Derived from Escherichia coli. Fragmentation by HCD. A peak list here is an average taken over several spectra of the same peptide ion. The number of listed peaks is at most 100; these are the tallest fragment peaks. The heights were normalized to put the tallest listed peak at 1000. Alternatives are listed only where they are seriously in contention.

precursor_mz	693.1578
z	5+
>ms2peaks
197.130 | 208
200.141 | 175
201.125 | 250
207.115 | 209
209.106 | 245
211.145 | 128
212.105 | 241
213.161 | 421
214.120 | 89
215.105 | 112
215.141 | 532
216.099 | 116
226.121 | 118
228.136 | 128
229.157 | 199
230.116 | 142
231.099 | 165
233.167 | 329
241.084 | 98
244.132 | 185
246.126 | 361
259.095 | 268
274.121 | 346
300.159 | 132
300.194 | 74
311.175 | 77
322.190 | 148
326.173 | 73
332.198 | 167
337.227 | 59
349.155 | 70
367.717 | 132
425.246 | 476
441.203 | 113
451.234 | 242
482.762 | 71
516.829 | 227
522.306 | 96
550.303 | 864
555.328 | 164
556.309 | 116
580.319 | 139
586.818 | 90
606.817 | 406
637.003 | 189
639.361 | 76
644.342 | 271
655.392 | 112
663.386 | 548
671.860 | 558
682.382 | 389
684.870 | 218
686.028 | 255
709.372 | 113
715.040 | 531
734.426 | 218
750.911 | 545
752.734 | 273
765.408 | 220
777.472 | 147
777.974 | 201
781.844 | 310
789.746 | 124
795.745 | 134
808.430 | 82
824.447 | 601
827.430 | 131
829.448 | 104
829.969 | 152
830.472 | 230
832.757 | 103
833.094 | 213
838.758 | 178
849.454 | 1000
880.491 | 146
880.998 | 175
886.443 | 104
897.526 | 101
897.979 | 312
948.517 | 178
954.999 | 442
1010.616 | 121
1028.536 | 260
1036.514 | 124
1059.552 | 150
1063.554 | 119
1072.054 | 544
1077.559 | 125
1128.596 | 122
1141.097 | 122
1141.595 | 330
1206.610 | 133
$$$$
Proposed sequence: HAIEVLADVEEISFNFFHSEDVVRHPVVAR (99%)
Calculated monoisotopic mass: 3460.7528 Da; Matched intensity: 53%; Cleavages seen: 18 of 29; Species: Escherichia coli
Assignments: 849.454 b8, 550.303 b5, 824.447 y14++, 663.386 b6, 750.911 y13++, 1072.054 y18++, 715.040 y18+++, 954.999 y16++, 213.161 VL internal, 682.382 y12++, 897.979 y15++, 752.734 y19+++, 259.095 EE internal, 1028.536 y17++, 686.028 y17+++, 201.125 IS internal, 209.106 b2, 451.234 b4, 516.829 y9++, 734.426 b7, 197.130 PV internal, 637.003 y16+++, 948.517 b9, 838.758 y21+++, 332.198 b6++, 231.099 EE-CO internal, 1059.552 b10-H2O, 322.190 b3, 795.745 y20+++, 1206.610 b11, 300.159 LAD internal, 367.717 b7++, 1077.559 b10, 1128.596 y19++, 226.121 b4++, 215.105 DV internal, 241.084 EE-H2O internal, 522.306 a5, 349.155 SFN internal